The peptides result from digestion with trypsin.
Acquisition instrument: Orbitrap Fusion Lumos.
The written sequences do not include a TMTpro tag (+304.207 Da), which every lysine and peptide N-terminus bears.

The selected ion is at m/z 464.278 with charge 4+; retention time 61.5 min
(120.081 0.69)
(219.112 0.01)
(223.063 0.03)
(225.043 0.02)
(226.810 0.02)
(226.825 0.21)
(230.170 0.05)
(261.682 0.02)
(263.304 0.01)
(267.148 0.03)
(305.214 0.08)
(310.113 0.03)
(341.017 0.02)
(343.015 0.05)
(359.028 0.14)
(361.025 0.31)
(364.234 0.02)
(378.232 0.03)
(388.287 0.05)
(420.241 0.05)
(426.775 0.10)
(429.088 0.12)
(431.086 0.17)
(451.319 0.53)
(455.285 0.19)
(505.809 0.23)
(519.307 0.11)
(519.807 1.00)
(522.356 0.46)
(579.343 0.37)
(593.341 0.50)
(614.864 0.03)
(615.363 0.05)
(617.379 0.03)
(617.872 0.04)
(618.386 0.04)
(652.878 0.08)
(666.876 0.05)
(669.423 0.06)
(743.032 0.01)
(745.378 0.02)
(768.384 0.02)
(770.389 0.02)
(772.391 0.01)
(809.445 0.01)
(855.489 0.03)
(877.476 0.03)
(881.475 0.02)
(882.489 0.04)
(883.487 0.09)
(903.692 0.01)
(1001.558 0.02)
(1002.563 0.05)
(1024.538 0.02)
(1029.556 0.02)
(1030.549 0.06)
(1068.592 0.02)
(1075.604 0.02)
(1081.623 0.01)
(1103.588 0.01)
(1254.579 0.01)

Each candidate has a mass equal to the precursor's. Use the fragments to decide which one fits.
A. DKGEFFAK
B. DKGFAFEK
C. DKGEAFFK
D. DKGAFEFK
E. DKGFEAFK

(A)
The b and y ions that match come to 11 for A, 5 for B, 6 for C, 5 for D and 7 for E.

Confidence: firm, 99%
Matched peaks:
- 120.081: immonium F
- 219.112: internal FA
- 261.682: y2++
- 305.214: intact tag
- 420.241: b1
- 426.775: b2++
- 451.319: y1
- 455.285: b3++
- 519.807: b4++
- 522.356: y2
- 593.341: b5++
- 666.876: b6++
- 669.423: y3
- 1002.563: y6